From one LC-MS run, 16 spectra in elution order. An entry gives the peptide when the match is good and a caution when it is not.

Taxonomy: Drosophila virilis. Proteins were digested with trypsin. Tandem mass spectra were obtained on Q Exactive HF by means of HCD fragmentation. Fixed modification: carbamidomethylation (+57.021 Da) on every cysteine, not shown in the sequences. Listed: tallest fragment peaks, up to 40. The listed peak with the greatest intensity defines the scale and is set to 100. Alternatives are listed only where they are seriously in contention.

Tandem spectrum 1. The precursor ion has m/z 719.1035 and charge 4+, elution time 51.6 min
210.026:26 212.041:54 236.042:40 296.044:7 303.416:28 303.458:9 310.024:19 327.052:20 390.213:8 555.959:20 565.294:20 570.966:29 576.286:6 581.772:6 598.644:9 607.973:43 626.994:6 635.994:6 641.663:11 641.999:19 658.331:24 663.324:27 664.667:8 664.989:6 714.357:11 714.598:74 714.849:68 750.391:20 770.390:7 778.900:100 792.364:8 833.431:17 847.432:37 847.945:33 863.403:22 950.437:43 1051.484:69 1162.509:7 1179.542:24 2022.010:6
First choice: RNNRQPYAVSELAGHQTSAESWGTGR at M+1 (90%)
Theoretical neutral mass: 2871.3761 Da
Stretches of unproven order: R1-E11, L12-A13, G23-R26
Assignments: y4 = 390.213, y5 = 576.286, y6 = 663.324, y7 = 792.364, y8 = 863.403, y9 = 950.437, y10 = 1051.484, y11 = 1179.542, b11(2+) = 658.331, b13(2+) = 750.391, b14(2+) = 778.900, b15(2+) = 847.432, b15(3+) = 565.294, b16(3+) = 607.973, b17(3+) = 641.663, y11-NH3 = 1162.509, b14-NH3(2+) = 770.390, prec-H2O(4+) = 714.357, prec-NH3(4+) = 714.598, b17(3+) isotope = 641.999, prec-NH3(4+) isotope = 714.849

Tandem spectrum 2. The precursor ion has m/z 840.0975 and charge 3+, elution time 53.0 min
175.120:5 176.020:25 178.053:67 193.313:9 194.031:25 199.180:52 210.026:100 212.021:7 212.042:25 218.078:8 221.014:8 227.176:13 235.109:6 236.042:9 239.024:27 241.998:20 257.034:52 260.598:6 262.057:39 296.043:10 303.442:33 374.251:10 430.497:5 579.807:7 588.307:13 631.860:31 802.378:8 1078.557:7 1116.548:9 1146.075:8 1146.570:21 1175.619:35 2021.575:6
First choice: LIGDAAKNQVAM[+15.9949]N[+0.9840]PNNTIFDAKR (30%); alternatively LIGDAAKN[+0.9840]QVAM[+15.9949]NPNNTIFDAKR (25%); alternatively LIGDAAKNQ[+0.9840]VAM[+15.9949]NPNNTIFDAKR (5%); alternatively something else (40%)
Assignments, taking the likeliest candidate: y1 = 175.120, y3 = 374.251, y9 = 1078.557, y10 = 1175.619, y10(2+) = 588.307, y21(2+) = 1146.570, b2 = 227.176, y10-NH3(2+) = 579.807, a2 = 199.180

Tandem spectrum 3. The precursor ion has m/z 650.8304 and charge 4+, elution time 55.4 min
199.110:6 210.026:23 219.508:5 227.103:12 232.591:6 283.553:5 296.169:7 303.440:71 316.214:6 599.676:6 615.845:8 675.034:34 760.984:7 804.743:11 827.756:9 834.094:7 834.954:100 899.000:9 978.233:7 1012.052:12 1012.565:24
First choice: TSDDGTPEKPFGHALVAGIDRYPR at M+1 (60%); alternatively something else (40%)
Assignments: y4(2+) = 296.169, y11(2+) = 615.845, y15(2+) = 834.954, y16(2+) = 899.000, y16(3+) = 599.676, y18(2+) = 1012.052, y18(3+) = 675.034, PE internal = 227.103

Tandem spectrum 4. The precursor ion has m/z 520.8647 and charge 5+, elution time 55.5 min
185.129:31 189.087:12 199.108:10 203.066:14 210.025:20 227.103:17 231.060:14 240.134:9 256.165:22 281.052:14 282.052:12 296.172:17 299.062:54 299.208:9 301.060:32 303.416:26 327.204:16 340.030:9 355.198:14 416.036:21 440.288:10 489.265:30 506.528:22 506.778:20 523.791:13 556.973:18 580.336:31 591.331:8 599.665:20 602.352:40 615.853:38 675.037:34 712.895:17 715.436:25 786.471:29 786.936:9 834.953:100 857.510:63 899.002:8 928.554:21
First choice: TSDDGTPEKPFGHALVAGIDRYPR at M+1 (90%)
Theoretical neutral mass: 2598.2827 Da
Stretches of unproven order: T1-S2, D3-T6, P7-E8, P10-F11, G12-H13, V16-D20, R21-R24
Assignments: y4 = 591.331, y4(2+) = 296.172, y9(2+) = 523.791, y10(2+) = 580.336, y11(2+) = 615.853, y13(2+) = 712.895, y15(2+) = 834.953, y15(3+) = 556.973, y16(2+) = 899.002, y16(3+) = 599.665, y18(3+) = 675.037, b2 = 189.087, PEK internal = 355.198

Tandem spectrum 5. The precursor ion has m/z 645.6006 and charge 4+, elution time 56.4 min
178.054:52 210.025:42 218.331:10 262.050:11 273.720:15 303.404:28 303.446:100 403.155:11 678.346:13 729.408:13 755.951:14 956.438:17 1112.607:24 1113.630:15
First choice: VKETGYYDLLGVKPNATPDELKK at M+1 (60%); alternatively something else (40%)
Assignments: y6 = 729.408, y10 = 1112.607, b6 = 678.346, b8 = 956.438

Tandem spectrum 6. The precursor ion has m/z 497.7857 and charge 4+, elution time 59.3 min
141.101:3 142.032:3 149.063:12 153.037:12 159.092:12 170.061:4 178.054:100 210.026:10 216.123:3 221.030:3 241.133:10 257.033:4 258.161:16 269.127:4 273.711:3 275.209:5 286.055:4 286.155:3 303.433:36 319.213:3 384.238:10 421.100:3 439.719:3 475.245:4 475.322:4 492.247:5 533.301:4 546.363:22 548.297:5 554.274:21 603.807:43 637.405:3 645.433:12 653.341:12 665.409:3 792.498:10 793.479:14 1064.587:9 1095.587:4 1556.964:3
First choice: LNRLPAAGVGDMFVATVKK at M+1 (99%)
Theoretical neutral mass: 1986.1085 Da
Stretches of unproven order: L1-R3, L4-A6, A7-V9, G10-D11, T16-V17
Assignments: y2 = 275.209, y4 = 475.322, y5 = 546.363, y6 = 645.433, y7 = 792.498, y10 = 1095.587, y10(2+) = 548.297, b3 = 384.238, b6 = 665.409, b11 = 1064.587, y13-NH3(2+) = 653.341

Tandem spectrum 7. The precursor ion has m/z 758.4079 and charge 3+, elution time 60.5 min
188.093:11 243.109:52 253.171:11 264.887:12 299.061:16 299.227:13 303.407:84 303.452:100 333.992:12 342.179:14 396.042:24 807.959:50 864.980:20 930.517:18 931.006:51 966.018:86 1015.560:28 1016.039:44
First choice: NQVAMNPNNTIFDAKRLIGR at M+1 (90%)
Theoretical neutral mass: 2271.1906 Da
Stretches of unproven order: N1-Q2, A4-M5, P7-R20
Assignments: y14(2+) = 807.959, y15(2+) = 864.980, y17(2+) = 966.018, y18(2+) = 1015.560, b2 = 243.109, b3 = 342.179

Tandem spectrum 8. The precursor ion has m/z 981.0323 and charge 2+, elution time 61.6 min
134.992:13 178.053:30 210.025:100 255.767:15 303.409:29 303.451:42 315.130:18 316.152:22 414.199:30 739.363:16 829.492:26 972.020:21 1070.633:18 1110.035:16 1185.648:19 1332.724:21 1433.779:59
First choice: AGGEVLTFDQLALRSPTGK at M+1 (90%)
Theoretical neutral mass: 1959.0425 Da
Stretches of unproven order: A1-E4, Q10-L11, A12-K19
Assignments: y8 = 829.492, y10 = 1070.633, y11 = 1185.648, y12 = 1332.724, y13 = 1433.779, b4 = 315.130, b5 = 414.199, prec-NH3(2+) = 972.020

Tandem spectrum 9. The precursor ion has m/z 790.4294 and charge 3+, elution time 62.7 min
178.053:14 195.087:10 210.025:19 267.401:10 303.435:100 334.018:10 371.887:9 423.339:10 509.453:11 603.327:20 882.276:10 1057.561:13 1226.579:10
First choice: GHPPTIPPNSTLVFDVELKAVH at M+1 (60%); alternatively something else (40%)
Assignments: y9 = 1057.561, b2 = 195.087, b6 = 603.327

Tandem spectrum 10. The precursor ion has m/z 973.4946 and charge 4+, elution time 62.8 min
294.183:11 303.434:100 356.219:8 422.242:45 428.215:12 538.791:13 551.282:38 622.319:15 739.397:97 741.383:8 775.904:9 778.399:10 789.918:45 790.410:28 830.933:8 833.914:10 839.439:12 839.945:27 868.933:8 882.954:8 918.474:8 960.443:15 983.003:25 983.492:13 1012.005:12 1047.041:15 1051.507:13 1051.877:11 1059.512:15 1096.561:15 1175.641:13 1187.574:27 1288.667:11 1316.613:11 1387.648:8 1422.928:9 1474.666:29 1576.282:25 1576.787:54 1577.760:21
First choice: LLELHGDGGGKTTEAVVSAEGAVIDRPEGYEPPVQEAV at M+1 (90%)
Theoretical neutral mass: 3888.9381 Da
Stretches of unproven order: L1-E3, L4-D7, G8-V16, G21-A22, I24-R26, P27-E31, P32-V38
Assignments: y7 = 739.397, b3 = 356.219, b7 = 778.399, b16(2+) = 789.918, b17(2+) = 839.439, b18(2+) = 882.954, b19(2+) = 918.474, b20(2+) = 983.003, b22(2+) = 1047.041, b23(2+) = 1096.561, b26(2+) = 1288.667, b31(2+) = 1576.282, y4-H2O = 428.215, b17-NH3(2+) = 830.933, PPV internal = 294.183, PPVQ internal = 422.242, PPVQE internal = 551.282, PPVQEA internal = 622.319, b17(2+) isotope = 839.945, b31(2+) isotope = 1576.787

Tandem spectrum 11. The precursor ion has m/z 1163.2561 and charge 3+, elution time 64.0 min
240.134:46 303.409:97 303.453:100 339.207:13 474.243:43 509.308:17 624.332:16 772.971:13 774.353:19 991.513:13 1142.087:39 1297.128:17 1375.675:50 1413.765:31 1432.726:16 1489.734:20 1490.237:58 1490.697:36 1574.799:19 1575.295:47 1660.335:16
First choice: APAVGIDLGTTYSCVGVFQHGKVEIIANDQGNR at M+1 (90%)
Theoretical neutral mass: 3485.7362 Da
Stretches of unproven order: A1-A3, G5-I6, G9-V15, G16-H20, G21-I26, A27-D29, Q30-R33
Assignments: y4 = 474.243, y7 = 774.353, y13 = 1413.765, y18(2+) = 991.513, y25(2+) = 1375.675, y27(2+) = 1489.734, y29(2+) = 1574.799, b3 = 240.134, b4 = 339.207, b6 = 509.308, b7 = 624.332, y27(2+) isotope = 1490.237, y29(2+) isotope = 1575.295

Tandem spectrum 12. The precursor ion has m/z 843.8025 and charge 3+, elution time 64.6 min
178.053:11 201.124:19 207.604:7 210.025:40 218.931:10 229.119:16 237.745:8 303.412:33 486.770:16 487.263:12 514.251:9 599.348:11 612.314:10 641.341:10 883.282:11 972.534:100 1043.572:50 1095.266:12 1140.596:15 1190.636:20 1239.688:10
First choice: VETGVLKPGCVVVFAPANITTEVK at M+1 (90%)
Theoretical neutral mass: 2527.3720 Da
Stretches of unproven order: V1-E2, T3-L6, K7-V11, P16-K24
Assignments: y9 = 972.534, y9(2+) = 486.770, y10 = 1043.572, y11 = 1190.636, b2 = 229.119, b6 = 599.348, b11 = 1140.596, b12 = 1239.688, a2 = 201.124, PGCVVV internal = 612.314

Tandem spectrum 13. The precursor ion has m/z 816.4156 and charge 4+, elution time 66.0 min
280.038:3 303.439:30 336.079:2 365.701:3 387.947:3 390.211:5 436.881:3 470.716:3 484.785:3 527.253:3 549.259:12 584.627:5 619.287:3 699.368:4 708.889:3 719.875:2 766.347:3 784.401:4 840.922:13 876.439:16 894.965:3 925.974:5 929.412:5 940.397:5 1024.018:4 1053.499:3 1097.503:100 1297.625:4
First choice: MKETAEAYLGTTIRDAVITVPAYFNDSQR at M+2 (90%)
Theoretical neutral mass: 3259.6183 Da
Stretches of unproven order: M1-D15, T19-V20, P21-A22, N25-D26, S27-R29
Assignments: y3 = 390.211, y5 = 619.287, y6 = 766.347, y7 = 929.412, y9 = 1097.503, y9(2+) = 549.259, y11 = 1297.625, b15(2+) = 840.922, b16(2+) = 876.439, b16(3+) = 584.627, b17(2+) = 925.974, b19-H2O(2+) = 1024.018

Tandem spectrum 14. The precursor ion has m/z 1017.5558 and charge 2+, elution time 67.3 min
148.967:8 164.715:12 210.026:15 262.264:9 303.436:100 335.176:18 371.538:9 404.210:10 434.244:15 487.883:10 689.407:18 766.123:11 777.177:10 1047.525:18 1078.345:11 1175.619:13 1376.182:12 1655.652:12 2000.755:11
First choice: FALGAGEVIKGWDVGVVGMK at M+1 (90%)
Theoretical neutral mass: 2032.0816 Da
Stretches of unproven order: F1-I9, G11-D13, V14-V16, G18-K20
Assignments: y3 = 335.176, y4 = 434.244, y7 = 689.407, y10 = 1047.525, y11 = 1175.619

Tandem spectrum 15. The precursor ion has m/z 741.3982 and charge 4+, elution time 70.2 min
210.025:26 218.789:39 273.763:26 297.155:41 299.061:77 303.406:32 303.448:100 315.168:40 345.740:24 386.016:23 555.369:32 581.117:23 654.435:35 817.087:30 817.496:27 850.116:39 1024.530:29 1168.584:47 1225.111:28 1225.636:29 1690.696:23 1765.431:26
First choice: NSIVVIDATPFRQWYESHYVLPLGR at M+2 (55%); alternatively something else (45%)
Assignments: y5 = 555.369, y6 = 654.435, y7 = 817.496, y16(2+) = 1024.530, b3 = 315.168, b3-H2O = 297.155

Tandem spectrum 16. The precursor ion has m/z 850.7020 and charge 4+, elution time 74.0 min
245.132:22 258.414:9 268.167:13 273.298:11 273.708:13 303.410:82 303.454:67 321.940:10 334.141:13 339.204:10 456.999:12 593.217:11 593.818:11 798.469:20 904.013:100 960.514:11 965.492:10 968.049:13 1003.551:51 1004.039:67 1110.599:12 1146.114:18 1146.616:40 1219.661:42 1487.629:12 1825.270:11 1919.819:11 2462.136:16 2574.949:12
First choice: MLVGMVDTIFADVAQPDQGRIVALNAQHFLK at M+2 (60%); alternatively something else (40%)
Assignments: y16(2+) = 904.013, y17(2+) = 968.049, y18(2+) = 1003.551, y20(2+) = 1110.599, y21(2+) = 1146.114, y22(2+) = 1219.661, b2 = 245.132, FAD internal = 334.141, y21(2+) isotope = 1146.616